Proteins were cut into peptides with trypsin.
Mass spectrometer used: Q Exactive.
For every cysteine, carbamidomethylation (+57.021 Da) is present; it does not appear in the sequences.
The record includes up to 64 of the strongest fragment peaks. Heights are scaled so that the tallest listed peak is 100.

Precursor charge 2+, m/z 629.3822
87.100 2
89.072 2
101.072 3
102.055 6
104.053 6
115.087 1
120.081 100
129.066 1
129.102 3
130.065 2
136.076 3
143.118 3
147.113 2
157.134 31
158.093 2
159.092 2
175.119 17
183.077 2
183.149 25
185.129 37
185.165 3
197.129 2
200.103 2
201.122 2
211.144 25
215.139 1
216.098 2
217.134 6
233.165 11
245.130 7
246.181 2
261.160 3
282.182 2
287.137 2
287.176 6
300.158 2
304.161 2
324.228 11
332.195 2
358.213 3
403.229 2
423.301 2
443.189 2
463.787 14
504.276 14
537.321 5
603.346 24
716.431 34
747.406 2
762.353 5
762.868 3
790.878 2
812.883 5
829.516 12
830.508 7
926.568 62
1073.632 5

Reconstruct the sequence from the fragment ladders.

With m/z 629.3822 and charge 2+, the precursor has a neutral mass of 1256.750 Da.

y ions, from the C-terminus, starting at water plus a proton (19.018):
y1 175.119: +156.101 = R
y2 304.161: +129.042 = E
y3 403.229: +99.068 = V
y4 504.276: +101.047 = T
y5 603.346: +99.070 = V
y6 716.431: +113.085 = L/I
y7 829.516: +113.085 = L/I
y8 926.568: +97.052 = P
y9 1073.632: +147.064 = F
Mass difference, last y ion to MH+: 184.13 = a gap that may be A + L/I (this step gives no order)

Here is the b series, read from the N-terminus and starting from a proton (1.007):
b2 185.129: +184.122 = a gap that may be A + L/I (this step gives no order)
b3 332.195: +147.066 = F

Putting the steps together: [gap 184.122]FPLLVTVER. This is not a full sequence. L is written for L/I.

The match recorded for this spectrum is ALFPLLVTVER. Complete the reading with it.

184.122 = AL (calculated 184.121)
Its calculated mass is 1256.749 Da, and the precursor gives 1256.750.

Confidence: very strong, 99%
Fragment annotation:
mz,ion
102.055,immonium E
120.081,immonium F
157.134,a2
158.093,y1-NH3
175.119,y1
183.149,internal-PL-CO
185.129,b2
201.122,internal-VT
211.144,internal-PL
217.134,internal-FP-CO
233.165,internal-LF-CO
245.130,internal-FP
261.160,internal-LF
287.137,y2-NH3
304.161,y2
324.228,internal-PLL
332.195,b3
358.213,internal-LFP
403.229,y3
463.787,y8++
504.276,y4
537.321,y9++
603.346,y5
716.431,y6
829.516,y7
926.568,y8
1073.632,y9